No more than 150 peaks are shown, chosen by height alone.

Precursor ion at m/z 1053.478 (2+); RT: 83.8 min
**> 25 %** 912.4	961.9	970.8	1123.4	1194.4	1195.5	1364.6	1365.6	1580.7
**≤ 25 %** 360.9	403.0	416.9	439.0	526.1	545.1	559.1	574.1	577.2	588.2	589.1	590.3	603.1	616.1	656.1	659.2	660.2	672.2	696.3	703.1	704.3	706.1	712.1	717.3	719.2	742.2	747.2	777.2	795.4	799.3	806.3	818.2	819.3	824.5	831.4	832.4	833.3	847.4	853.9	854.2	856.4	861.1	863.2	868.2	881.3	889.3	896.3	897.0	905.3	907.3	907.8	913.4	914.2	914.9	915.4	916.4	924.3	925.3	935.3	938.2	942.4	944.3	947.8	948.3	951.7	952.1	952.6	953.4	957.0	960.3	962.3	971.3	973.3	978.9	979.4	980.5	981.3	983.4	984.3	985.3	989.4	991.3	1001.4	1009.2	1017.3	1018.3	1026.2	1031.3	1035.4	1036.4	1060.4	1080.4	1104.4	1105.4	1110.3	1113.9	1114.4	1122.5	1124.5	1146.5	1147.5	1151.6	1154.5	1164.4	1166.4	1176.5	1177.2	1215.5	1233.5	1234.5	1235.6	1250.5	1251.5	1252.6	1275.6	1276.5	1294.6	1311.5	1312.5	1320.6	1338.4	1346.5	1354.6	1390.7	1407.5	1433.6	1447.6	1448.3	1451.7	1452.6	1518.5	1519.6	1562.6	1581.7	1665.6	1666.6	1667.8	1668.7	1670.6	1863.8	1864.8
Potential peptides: {"GGKPTFAGDEYAGLSESC[Carbamidomethyl]LF": 0.99}
Mods: carbamidomethylation on C18 | Monoisotopic mass: 2104.9412 Da | Share of listed intensity explained: 48% | Bond coverage: 13 of 19 | Peptide ends: one end was not made by the enzyme | Stretches of unproven order: G1-K3, P4-T5, G8-D9, C18-F20
Annotated peaks: 526.1: y4; 588.2: b6; 659.2: b7; 660.2: b7 iso1; 742.2: y6; 831.4: b9; 832.4: b9 iso1; 912.4: y8; 913.4: y8 iso1; 942.4: b10-H2O; 960.3: b10; 983.4: y9; 984.3: y9 iso1; 1123.4: b11; 1124.5: b11 iso1; 1146.5: y10; 1176.5: b12-H2O; 1194.4: b12; 1195.5: b12 iso1; 1233.5: b13-H2O; 1251.5: b13; 1252.6: b13 iso1; 1275.6: y11; 1276.5: y11 iso1; 1346.5: b14-H2O; 1364.6: b14; 1365.6: b14 iso1; 1433.6: b15-H2O; 1447.6: y13; 1451.7: b15; 1452.6: b15 iso1; 1518.5: y14; 1519.6: y14 iso1; 1562.6: b16-H2O; 1580.7: b16; 1581.7: b16 iso1; 1665.6: y15; 1666.6: y15 iso1; 1667.8: b17; 1668.7: b17 iso1; 1863.8: y17; 1864.8: y17 iso1

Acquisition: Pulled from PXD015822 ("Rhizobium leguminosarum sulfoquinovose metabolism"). organism=Rhizobium cf. leguminosarum. Recorded for this sample: material: whole cell lysate; treatment: sulfoquinovose. Protein digestion was performed with trypsin. Fragment spectra were generated by CID and measured on LTQ Orbitrap Elite. Fragments were measured at unit resolution, so match them within 0.5 m/z.